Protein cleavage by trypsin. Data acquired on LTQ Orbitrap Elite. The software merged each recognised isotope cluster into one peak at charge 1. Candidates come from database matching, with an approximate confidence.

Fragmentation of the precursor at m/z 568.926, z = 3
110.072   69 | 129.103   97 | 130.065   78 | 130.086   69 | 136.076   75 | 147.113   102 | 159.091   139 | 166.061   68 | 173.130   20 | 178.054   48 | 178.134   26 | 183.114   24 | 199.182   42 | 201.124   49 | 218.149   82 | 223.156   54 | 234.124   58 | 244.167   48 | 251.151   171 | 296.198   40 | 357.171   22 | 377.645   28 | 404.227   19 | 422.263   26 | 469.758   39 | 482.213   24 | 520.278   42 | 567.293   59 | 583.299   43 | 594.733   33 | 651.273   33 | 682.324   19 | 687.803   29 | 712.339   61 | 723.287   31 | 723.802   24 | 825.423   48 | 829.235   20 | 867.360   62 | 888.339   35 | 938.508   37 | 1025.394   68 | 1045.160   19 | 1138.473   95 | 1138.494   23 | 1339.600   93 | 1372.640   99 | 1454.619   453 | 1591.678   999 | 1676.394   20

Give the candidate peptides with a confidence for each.
LHDDRDDGVDYWAK
Confidence: 0.99

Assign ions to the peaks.
1591.678 y(13); 1454.619 y(12); 251.151 b(2); 159.091 imm W; 147.113 y(1); 129.103 y(1)-H2O; 1138.473 b(10); 1339.600 y(11); 218.149 y(2); 136.076 imm Y; 110.072 imm H; 130.086 y(1)-NH3; 867.360 b(7); 567.293 y(4); 223.156 a(2); 201.124 y(2)-NH3; 651.273 b(11)(2+); 404.227 y(3); 682.324 y(5)